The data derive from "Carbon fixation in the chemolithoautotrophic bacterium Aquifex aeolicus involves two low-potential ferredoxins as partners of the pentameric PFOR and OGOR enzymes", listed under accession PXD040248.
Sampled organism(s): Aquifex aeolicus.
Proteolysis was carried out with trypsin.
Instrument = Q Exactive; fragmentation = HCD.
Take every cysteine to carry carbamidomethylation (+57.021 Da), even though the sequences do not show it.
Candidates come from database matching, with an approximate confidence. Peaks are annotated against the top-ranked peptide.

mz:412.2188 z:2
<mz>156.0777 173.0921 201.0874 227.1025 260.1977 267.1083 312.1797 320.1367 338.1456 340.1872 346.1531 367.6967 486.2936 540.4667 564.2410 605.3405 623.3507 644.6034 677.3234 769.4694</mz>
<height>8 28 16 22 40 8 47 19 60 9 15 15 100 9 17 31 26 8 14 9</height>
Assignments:
| m/z | ion |
|---|---|
| 260.1977 | y2+ |
| 486.2936 | y4+ |
| 623.3507 | y5+ |
| 312.1797 | y5++ |
| 201.0874 | b2+ |
| 338.1456 | b3+ |
| 564.2410 | b5+ |
| 677.3234 | b6+ |
| 605.3405 | y5-H2O+ |
| 367.6967 | y6-H2O++ |
| 320.1367 | b3-H2O+ |
| 173.0921 | a2+ |
| 227.1025 | int. PE |
| 267.1083 | int. EH |
| 340.1872 | int. PEL |
Peptide: AEHPELK
Assignment confidence: almost certain, 99%
Elemental formula: C36H58N10O12; Matched intensity: 90%; Cleavages seen: 4 of 6; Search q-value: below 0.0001; Taxon: Aquifex aeolicus; Precursor neutral mass: 822.423 Da; Order taken from the database: A1-E2, P4-E5